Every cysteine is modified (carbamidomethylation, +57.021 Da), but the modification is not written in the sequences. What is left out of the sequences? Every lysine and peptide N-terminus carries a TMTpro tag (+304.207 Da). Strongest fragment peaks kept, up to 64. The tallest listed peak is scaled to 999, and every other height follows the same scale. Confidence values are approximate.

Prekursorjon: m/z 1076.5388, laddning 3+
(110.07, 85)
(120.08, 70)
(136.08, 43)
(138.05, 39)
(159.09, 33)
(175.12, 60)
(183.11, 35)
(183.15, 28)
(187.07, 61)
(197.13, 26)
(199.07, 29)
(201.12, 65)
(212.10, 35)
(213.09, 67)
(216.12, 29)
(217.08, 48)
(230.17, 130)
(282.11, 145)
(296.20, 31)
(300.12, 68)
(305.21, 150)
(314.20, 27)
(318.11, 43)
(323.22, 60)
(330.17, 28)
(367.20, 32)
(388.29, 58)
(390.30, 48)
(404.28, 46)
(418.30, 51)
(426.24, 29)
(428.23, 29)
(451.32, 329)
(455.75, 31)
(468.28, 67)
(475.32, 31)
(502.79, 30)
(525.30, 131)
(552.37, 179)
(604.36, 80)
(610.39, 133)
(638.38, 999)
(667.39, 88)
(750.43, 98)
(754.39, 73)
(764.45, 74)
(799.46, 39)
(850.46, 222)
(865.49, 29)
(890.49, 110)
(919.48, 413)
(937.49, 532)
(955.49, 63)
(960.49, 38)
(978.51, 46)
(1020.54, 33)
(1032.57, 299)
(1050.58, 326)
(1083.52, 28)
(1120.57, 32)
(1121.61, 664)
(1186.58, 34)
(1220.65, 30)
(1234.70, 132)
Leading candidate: YGLPDSLAILSEMGEVTEGM[Oxidation]M[Oxidation]DTK [tentative, 40%]; alternatively YGLPDSLAILSEM[Oxidation]GEVTEGMM[Oxidation]DTK [doubtful, 25%]; alternatively YGLPDSLAILSEM[Oxidation]GEVTEGM[Oxidation]MDTK [doubtful, 25%]
The peaks do not settle the modification site.
Peak identities under the best match: 638.38 b3 | 1121.61 b8 | 937.49 b6 | 919.48 b6-H2O | 451.32 y1 | 1050.58 b7 | 1032.57 b7-H2O | 850.46 b5 | 552.37 y2 | 305.21 tag ion | 282.11 internal-PDS-H2O | 610.39 a3 | 1234.70 b9 | 525.30 b2 | 750.43 y4-CH4SO | 667.39 y3 | 300.12 internal-PDS | 468.28 b1 | 213.09 internal-PD | 201.12 internal-SL | 187.07 internal-GE | 217.08 internal-SE | 318.11 internal-EMG | 136.08 Y immonium | 183.11 internal-SL-H2O | 199.07 internal-SE-H2O | 330.17 internal-LSE

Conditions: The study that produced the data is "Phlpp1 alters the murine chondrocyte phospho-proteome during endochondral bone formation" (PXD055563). Sample source (organism): Mus musculus. Conditions of this sample: material: chondrocytes; extract: total protein (unenriched); fraction: 03. enzyme=trypsin. The instrument was Orbitrap Fusion Lumos.